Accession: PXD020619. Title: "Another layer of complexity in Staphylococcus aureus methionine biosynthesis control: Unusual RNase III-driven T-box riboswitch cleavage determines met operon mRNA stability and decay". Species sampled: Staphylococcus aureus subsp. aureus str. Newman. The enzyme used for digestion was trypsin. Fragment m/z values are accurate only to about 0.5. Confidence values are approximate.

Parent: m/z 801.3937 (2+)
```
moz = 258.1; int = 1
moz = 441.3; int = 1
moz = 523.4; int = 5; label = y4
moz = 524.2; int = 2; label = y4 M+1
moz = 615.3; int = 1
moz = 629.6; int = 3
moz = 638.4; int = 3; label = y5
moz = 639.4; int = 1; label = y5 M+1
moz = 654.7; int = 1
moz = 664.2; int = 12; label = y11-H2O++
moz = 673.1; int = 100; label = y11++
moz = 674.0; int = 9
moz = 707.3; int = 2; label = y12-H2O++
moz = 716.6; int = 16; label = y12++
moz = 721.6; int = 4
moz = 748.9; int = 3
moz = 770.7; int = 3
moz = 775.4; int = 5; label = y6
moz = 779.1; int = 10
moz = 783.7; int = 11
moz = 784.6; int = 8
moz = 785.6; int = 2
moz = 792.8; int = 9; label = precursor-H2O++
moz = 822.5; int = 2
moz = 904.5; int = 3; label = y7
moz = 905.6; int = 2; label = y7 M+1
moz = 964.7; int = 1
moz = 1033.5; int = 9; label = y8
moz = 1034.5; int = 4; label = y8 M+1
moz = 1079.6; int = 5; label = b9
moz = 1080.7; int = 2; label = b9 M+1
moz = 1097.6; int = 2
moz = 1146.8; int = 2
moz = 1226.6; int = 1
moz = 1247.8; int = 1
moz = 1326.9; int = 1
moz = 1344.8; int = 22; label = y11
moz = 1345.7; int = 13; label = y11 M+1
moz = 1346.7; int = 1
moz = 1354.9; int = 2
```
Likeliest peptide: [Carbamidomethyl]-LSPTIEEHDFQTK 85%
Mods: carbamidomethylation on the N-terminus | Chemical formula: C70H108N18O25 | Calculated monoisotopic mass: 1600.7733 Da | Error: -0.3 ppm | Bonds covered: 7 of 12 | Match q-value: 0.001 | Source protein: Translation initiation factor IF-3 (infC, A6QHL4) | Residues: 94-106 | Measured neutral mass: 1600.773 Da | Stretches of unproven order: P3-I5, F10-K13